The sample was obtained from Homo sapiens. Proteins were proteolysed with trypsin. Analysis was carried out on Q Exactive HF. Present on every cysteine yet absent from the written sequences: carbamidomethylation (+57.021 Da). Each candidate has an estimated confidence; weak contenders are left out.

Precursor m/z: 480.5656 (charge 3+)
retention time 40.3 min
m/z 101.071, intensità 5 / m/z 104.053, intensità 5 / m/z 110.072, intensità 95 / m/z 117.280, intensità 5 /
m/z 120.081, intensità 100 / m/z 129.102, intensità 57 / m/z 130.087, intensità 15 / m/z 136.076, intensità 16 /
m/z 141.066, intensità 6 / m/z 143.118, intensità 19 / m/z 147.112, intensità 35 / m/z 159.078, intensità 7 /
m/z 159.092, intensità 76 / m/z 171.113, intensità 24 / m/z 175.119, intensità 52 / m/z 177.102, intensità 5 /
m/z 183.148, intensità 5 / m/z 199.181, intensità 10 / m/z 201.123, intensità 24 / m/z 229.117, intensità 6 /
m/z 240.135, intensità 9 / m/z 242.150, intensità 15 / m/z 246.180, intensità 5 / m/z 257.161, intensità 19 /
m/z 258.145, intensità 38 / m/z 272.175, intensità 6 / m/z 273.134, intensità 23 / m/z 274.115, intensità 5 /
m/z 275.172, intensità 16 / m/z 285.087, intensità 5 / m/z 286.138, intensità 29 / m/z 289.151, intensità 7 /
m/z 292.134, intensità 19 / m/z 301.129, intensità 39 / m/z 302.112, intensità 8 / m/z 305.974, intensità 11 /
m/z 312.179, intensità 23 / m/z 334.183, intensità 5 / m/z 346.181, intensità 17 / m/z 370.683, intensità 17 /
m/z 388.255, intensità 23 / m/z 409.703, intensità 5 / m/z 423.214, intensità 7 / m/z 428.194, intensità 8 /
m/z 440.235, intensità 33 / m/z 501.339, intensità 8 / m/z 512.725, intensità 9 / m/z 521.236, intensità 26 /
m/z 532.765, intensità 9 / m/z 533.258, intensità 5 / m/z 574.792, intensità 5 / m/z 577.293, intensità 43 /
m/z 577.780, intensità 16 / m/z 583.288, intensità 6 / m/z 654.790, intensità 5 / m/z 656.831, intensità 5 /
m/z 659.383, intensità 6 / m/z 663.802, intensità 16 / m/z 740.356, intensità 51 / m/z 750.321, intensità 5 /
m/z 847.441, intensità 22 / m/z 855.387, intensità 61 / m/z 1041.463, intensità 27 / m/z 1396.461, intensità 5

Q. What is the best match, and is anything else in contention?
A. LGDLWDYHQHR 0.99

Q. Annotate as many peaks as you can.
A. {"y1": 175.12, "y2": 312.18, "y3": 440.24, "y4": 577.29, "y4++": 289.15, "y5": 740.36, "y5++": 370.68, "y6": 855.39, "y6++": 428.19, "y7": 1041.46, "y7++": 521.24, "y8++": 577.78, "y10++": 663.80, "b2": 171.11, "b3": 286.14, "y3-NH3": 423.21, "y7-NH3++": 512.73, "y10-H2O++": 654.79, "a2": 143.12, "a3": 258.15, "DL-CO internal": 201.12, "DL internal": 229.12, "YH-CO internal": 273.13, "YH internal": 301.13, "WD internal": 302.11, "imm(Q)": 101.07, "imm(H)": 110.07, "imm(Y)": 136.08, "imm(W)": 159.09}

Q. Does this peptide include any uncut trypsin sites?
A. No.

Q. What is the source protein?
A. Iron-sulfur cluster assembly factor IBA57, mitochondrial (IBA57, Q5T440), residues 213 to 223.

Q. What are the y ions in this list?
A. y1, y2, y3, y4, y5, y6, y7, y8 and y10.

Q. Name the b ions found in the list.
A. b2 and b3.